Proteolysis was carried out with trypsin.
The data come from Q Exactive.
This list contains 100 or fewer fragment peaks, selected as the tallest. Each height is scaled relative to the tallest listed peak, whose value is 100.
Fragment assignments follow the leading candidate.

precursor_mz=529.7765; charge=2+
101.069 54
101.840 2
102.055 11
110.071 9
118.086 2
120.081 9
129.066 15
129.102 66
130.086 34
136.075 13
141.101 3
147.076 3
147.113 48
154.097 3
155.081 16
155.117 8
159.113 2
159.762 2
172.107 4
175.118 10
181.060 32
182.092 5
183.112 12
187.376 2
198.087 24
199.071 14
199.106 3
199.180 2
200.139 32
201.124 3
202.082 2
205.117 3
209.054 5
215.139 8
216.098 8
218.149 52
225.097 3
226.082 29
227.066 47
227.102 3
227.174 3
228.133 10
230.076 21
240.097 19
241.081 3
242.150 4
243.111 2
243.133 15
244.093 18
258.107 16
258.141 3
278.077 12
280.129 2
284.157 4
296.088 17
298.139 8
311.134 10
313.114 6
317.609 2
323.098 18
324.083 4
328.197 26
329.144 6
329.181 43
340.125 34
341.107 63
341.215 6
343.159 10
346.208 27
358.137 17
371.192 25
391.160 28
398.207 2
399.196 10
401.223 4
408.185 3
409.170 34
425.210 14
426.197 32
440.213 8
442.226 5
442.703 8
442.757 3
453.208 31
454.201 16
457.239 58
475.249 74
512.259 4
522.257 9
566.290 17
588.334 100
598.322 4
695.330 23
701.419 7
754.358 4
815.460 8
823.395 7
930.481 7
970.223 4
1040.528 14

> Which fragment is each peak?
a1 101.069, E immonium 102.055, y1-H2O 129.102, y1-NH3 130.086, y1 147.113, int. II-CO 199.180, y2-H2O 200.139, y2-NH3 201.124, int. DN-CO 202.082, int. IE-CO 215.139, a2 216.098, y2 218.149, b2-H2O 226.082, b2-NH3 227.066, int. II 227.174, int. NI 228.133, int. DN 230.076, int. EQ-H2O 240.097, int. IE 243.133, b2 244.093, int. EQ 258.107, int. EQA-H2O 311.134, y3-H2O 328.197, int. EQA 329.144, y3-NH3 329.181, b3-H2O 340.125, b3-NH3 341.107, int. NII 341.215, int. DNI 343.159, y3 346.208, b3 358.137, int. IEQ 371.192, int. IEQA 442.226, b4-H2O 453.208, y4-H2O 457.239, y4 475.249, b5-H2O 566.290, y5 588.334, b6-H2O 695.330, y6 701.419, y7 815.460, b7-H2O 823.395, y8 930.481

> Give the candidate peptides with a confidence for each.
QDNIIEQAK
Certainty: confident, 99%
Other contenders: n/a

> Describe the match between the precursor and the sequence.
The deviation from the calculated m/z of 529.7775 is -1.8 ppm.

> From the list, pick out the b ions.
b2 and b3.